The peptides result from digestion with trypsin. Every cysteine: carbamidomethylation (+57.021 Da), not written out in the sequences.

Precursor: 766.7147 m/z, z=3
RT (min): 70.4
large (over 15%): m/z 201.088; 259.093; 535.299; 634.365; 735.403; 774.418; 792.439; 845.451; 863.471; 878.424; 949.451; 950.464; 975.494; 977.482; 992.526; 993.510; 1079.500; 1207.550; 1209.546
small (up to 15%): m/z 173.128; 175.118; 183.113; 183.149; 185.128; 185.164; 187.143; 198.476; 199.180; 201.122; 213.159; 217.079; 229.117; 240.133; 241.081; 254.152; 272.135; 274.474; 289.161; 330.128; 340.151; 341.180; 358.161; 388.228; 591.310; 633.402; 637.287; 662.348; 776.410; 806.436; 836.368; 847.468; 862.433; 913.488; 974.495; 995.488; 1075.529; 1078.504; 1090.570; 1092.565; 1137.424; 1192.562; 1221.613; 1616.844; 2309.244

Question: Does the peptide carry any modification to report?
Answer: No.

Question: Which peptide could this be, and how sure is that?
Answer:
#1 DTAKGYELAEEVEAGTVFVNR | high

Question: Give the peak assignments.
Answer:
* 792.439 = y7+
* 863.471 = y8+
* 535.299 = y4+
* 878.424 = b8+
* 1207.550 = b11+
* 992.526 = y9+
* 975.494 = y9-NH3+
* 735.403 = y6+
* 634.365 = y5+
* 949.451 = b9+
* 774.418 = y7-H2O+
* 845.451 = y8-H2O+
* 201.088 = internal-AE
* 259.093 = internal-EE
* 175.118 = y1+
* 201.122 = internal-TV
* 289.161 = y2+
* 229.117 = internal-EV
* 183.113 = internal-TV-H2O
* 1078.504 = b10+
* 388.228 = y3+
* 241.081 = internal-EE-H2O
* 974.495 = y9-H2O+
* 330.128 = internal-AEE
* 358.161 = internal-EEV
* 173.128 = internal-TV-CO
* 217.079 = b2+
* 185.128 = internal-LA
* 340.151 = internal-EEV-H2O
* 272.135 = y2-NH3+

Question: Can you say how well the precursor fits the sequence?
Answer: Error +2.0 ppm vs. calculated m/z 766.7131.

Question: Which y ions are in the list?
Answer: y1, y2, y3, y4, y5, y6, y7, y8 and y9.

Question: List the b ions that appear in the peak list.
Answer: b2, b8, b9, b10 and b11.